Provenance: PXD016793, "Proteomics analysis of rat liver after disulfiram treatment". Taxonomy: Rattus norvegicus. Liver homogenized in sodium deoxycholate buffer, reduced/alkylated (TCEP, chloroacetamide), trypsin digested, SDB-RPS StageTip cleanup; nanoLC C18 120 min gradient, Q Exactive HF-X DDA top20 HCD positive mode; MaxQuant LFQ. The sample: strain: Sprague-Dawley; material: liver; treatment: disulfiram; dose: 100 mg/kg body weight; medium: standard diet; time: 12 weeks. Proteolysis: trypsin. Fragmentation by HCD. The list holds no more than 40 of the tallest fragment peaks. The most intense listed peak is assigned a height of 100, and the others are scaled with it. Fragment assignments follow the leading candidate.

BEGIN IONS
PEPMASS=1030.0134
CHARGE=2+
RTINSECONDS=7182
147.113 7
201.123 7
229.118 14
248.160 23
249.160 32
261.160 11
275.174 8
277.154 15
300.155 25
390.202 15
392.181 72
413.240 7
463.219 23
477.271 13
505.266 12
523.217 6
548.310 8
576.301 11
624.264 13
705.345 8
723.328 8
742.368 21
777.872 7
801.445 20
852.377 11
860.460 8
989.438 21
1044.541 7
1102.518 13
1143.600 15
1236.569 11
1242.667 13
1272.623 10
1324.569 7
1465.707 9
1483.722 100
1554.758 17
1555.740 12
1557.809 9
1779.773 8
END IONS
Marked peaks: {"y1": 147.113, "int(VT)": 201.123, "int(ID)": 229.118, "y2": 248.160, "a2": 249.160, "b2": 277.154, "int(DLA)": 300.155, "b3": 392.181, "int(IDLA)": 413.240, "a4": 477.271, "b4": 505.266, "y4": 523.217, "a5": 548.310, "b5": 576.301, "y5": 624.264, "y6": 723.328, "y13²⁺": 742.368, "y14²⁺": 777.872, "y7": 852.377, "y8": 989.438, "y9": 1102.518, "y11": 1272.623, "y13-H2O": 1465.707, "y13": 1483.722, "y14": 1554.758}
Rank 1: YIDLAPNGLLHEVTC[Carbamidomethyl]DTK
Confidence in the match: very strong
Modifications: carbamidomethylation on C15
Elemental formula: C90H143N23O30S
Monoisotopic mass: 2058.0092 Da
Explained intensity: 74%
Bonds covered: 13 of 17
Source protein: Cytochrome P450 2C12, female-specific (Cyp2c12, P11510)
Protein positions: 358-375
Organism: Rattus norvegicus
Observed mass: 2058.012 Da
Order not shown by the fragments: Y1-I2, P6-N7, G8-L9, C15-D16
Probably mixed in: LFEISDIVVQDPSKDVGAK (2+, m/z 1030.55): b2 261.160, y3 275.174, b3 390.202, b6 705.345, y8 801.445, y11 1143.600, y12 1242.667, y15 1557.809